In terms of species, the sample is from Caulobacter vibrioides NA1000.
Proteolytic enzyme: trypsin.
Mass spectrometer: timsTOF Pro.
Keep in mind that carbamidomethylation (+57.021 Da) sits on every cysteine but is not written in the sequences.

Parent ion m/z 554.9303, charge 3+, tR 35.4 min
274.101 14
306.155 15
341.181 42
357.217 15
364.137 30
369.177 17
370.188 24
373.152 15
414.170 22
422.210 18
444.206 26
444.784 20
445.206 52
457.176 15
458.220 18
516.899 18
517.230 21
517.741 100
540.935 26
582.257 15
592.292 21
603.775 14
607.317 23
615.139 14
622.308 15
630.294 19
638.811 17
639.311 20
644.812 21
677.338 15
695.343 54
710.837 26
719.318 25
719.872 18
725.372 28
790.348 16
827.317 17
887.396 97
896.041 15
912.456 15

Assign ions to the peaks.
| m/z | ion |
|---|---|
| 274.101 | b3 |
| 306.155 | int(PAH) |
| 369.177 | b4-H2O |
| 444.206 | y7 2+ |
| 517.741 | y8 2+ |
| 582.257 | y4 |
| 630.294 | y10-NH3 2+ |
| 638.811 | y10 2+ |
| 639.311 | y10 2+ 13C |
| 695.343 | y11 2+ |
| 719.318 | y5 |
| 790.348 | y6 |
| 887.396 | y7 |

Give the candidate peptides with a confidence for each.
GDTIEIFPAHYEDR
Reliability: 0.99

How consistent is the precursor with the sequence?
The deviation from the calculated m/z of 554.9301 is +0.3 ppm.